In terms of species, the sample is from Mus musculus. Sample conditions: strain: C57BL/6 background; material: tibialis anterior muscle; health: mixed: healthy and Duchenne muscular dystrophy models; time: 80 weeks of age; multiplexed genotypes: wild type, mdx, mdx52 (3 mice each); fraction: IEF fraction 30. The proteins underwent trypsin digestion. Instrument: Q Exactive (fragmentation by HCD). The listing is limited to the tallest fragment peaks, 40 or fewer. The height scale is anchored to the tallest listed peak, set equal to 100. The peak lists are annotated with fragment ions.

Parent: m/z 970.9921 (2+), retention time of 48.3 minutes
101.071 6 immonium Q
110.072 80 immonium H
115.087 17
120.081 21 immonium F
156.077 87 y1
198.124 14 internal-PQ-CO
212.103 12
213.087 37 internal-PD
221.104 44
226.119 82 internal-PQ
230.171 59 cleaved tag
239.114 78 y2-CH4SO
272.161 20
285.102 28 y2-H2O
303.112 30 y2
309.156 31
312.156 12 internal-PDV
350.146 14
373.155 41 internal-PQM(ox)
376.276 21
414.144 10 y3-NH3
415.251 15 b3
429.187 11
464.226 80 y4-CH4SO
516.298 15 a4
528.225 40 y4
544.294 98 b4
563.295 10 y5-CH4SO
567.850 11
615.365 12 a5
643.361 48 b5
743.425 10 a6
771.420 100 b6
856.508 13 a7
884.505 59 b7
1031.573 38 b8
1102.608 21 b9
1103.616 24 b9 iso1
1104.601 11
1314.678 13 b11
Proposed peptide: (tmt)-GGAEVQIFAPDVPQM(ox)H 0.99
Formula: C83[13C]4H134N21[15N]O26S
Theoretical neutral mass: 1939.9665 Da
Explained intensity: 86%
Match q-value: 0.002
Order taken from the database: G1-A3, P10-D11, P13-Q14